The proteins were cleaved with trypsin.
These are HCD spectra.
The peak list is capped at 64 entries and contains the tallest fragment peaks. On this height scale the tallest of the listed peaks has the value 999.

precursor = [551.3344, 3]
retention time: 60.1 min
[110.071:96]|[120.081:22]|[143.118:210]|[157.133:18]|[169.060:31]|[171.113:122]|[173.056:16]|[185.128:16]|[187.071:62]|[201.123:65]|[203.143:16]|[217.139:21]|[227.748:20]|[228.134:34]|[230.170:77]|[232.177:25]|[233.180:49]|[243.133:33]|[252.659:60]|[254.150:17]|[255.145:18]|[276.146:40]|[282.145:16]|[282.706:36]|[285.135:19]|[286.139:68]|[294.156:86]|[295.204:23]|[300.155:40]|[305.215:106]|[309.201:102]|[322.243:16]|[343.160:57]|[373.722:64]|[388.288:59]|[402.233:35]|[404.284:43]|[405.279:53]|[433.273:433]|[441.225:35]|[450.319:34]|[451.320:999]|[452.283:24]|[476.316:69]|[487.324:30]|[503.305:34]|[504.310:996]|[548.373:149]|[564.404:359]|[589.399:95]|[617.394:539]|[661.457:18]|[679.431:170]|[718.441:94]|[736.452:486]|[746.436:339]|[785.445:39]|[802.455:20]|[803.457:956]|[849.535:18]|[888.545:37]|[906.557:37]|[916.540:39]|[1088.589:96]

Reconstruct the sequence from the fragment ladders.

Precursor record: m/z 551.3344 | charge 3+ | neutral mass 1650.981 Da.

Here is the y series, read from the C-terminus and starting from water plus a proton (19.018):
y1 451.320: +432.302 = K(+304.21)
y2 564.404: +113.084 = L/I
y3 679.431: +115.027 = D
y4 736.452: +57.021 = G
y5 849.535: +113.083 = L/I
y6 906.557: +57.022 = G
Last y ion to whole peptide (MH+): 745.43 = residues not identified by this step

b series | from N-terminus | start H+ (1.007):
b1 433.273: +432.266 = Q with the terminal +304.21
b2 504.310: +71.037 = A
b3 617.394: +113.084 = L/I
b4 746.436: +129.042 = E
b5 803.457: +57.021 = G
b6 916.540: +113.083 = L/I
b8 1088.589: +172.049 = a gap consistent with D + G
MH+ - H2O - last b ion: 545.39 = a gap consistent with K(+304.21) + L/I

The match is the peptide [TMTpro]-QALEGLGDLK[TMTpro]. Its calculated mass is 1650.980 Da. Caveat: nothing in these steps tells L from I.

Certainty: 99%
Interpreted peaks:
451.320	y_1
564.404	y_2
282.706	y_2++
679.431	y_3
736.452	y_4
849.535	y_5
906.557	y_6
433.273	b_1
504.310	b_2
617.394	b_3
746.436	b_4
803.457	b_5
916.540	b_6
1088.589	b_8
718.441	y_4-H2O
888.545	y_6-H2O
785.445	b_5-H2O
405.279	a_1
476.316	a_2
589.399	a_3
143.118	internal-GL-CO
157.133	internal-AL-CO
169.060	internal-EG-H2O
171.113	internal-GL
173.056	internal-GD
185.128	internal-AL
187.071	internal-EG
228.134	internal-GLG
243.133	internal-LE
282.145	internal-LEG-H2O
286.139	internal-LGD
300.155	internal-LEG
343.160	internal-GLGD
305.215	tag ion